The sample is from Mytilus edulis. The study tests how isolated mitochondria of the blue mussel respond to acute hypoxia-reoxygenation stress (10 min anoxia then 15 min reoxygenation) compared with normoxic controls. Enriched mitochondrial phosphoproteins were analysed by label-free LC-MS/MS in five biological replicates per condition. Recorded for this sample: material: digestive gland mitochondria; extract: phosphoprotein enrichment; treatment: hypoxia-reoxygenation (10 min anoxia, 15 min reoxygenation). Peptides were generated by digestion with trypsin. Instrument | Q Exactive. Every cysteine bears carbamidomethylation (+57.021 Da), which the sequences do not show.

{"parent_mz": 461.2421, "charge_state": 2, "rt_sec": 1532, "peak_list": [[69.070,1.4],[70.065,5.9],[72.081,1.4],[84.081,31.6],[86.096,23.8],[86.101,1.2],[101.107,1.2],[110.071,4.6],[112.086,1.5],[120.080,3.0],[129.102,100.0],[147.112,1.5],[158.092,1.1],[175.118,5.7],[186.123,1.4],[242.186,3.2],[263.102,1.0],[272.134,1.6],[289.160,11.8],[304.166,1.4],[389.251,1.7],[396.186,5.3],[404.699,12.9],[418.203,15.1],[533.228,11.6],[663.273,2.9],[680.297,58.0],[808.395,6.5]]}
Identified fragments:
84.08	K-NH3 immonium
86.10	L/I immonium
101.11	K immonium
112.09	R-NH3 immonium
120.08	F immonium
158.09	y1-NH3
175.12	y1
242.19	b2
263.10	int FD
272.13	y2-NH3
289.16	y2
389.25	b3
396.19	y6-NH3++
404.70	y6++
418.20	y3
533.23	y4
663.27	y5-NH3
680.30	y5
808.40	y6
Candidate: IKFDENR (prob. 0.99)
Modified residues: none
Theoretical neutral mass: 920.4716 Da
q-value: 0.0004
Taxon: Mytilus edulis
Order not fixed by the main ion series: none